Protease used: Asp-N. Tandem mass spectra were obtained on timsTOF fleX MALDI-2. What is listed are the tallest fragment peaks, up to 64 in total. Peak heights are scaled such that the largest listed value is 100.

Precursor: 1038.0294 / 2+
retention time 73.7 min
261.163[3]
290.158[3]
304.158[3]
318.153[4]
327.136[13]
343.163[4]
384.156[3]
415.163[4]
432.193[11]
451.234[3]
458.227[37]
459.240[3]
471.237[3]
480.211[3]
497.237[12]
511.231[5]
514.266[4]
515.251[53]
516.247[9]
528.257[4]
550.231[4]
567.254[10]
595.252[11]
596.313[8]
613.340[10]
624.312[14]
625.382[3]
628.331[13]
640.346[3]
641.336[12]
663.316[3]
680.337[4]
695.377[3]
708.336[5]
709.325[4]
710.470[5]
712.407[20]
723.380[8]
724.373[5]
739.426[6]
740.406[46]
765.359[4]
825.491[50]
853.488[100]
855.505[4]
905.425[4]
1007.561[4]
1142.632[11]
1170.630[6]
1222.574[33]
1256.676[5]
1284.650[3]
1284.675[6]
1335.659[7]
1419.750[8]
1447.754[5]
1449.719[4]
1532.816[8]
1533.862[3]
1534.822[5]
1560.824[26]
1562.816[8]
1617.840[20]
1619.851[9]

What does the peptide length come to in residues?
Its length is 20 residues.

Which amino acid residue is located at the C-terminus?
Leucine or isoleucine, i.e. L/I.

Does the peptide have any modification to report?
The answer is yes: deamidation on N18.

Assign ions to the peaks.
853.49 is b8, 515.25 is y6, 825.49 is a8, 740.41 is b7, 458.23 is y5, 1222.57 is y12, 1560.82 is b14, 712.41 is a7, 1617.84 is b15, 624.31 is b6-NH3, 628.33 is y7, 641.34 is b6, 1142.63 is a11, 595.25 is int PGYNY, 613.34 is a6, 1419.75 is a13, 1532.82 is a14, 723.38 is b7-NH3, 1335.66 is y13, 1284.68 is b12, 1170.63 is b11, 1447.75 is b13, 1256.68 is a12, 511.23 is b5-NH3, 724.37 is b13++, 708.34 is int PGYNYL, 905.43 is y9, 1007.56 is b10, 528.26 is b5, 343.16 is y4-H2O, 471.24 is b4

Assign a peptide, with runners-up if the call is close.
DQARGLVLPGYNYLGPGN(+0.98)GL
Est. probability: 0.90
Not ruled out: n/a